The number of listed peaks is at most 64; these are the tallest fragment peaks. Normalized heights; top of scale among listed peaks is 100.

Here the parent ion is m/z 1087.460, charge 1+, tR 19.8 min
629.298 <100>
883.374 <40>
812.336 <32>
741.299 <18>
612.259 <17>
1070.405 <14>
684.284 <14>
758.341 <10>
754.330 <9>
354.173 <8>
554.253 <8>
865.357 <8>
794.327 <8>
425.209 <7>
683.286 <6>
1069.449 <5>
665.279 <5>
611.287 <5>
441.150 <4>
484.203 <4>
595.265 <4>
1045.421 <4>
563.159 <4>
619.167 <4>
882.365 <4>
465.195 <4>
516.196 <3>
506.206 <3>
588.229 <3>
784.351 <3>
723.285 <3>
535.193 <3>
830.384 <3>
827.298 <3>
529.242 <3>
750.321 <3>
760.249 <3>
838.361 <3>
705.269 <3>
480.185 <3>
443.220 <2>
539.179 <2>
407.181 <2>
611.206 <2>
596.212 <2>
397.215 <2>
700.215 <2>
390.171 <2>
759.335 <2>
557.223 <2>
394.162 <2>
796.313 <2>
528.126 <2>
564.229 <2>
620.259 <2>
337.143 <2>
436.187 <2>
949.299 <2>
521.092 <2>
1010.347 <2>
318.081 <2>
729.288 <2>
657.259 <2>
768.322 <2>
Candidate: EEAEPQGAAW (confidence 0.99)
Modified residues: none | Formula: C47H66N12O18 | Matched intensity: 59% | Organism: Homo sapiens | Precursor neutral mass: 1086.453 Da | Residues whose order the peaks leave open: E1-A3, P5-Q6
Assignments:
* 629.298 = y6+
* 883.374 = b9+
* 812.336 = b8+
* 741.299 = b7+
* 684.284 = b6+
* 758.341 = y7+
* 354.173 = int PQGA
* 865.357 = b9-H2O+
* 794.327 = b8-H2O+
* 425.209 = int PQGAA
* 1069.449 = prec-H2O+
* 784.351 = a8+
* 723.285 = b7-H2O+
* 759.335 = y7+ M+1

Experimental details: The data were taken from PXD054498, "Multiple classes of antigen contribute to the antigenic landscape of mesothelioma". Source organism: Homo sapiens. Sample details: material: pleural effusion cells; clinical group: epithelioid malignant pleural mesothelioma; extract: HLA class I peptides (W6/32 immunoprecipitation). The analysis was done without digesting the sample with a protease. MS instrument: Bruker Daltonics timsTOF series.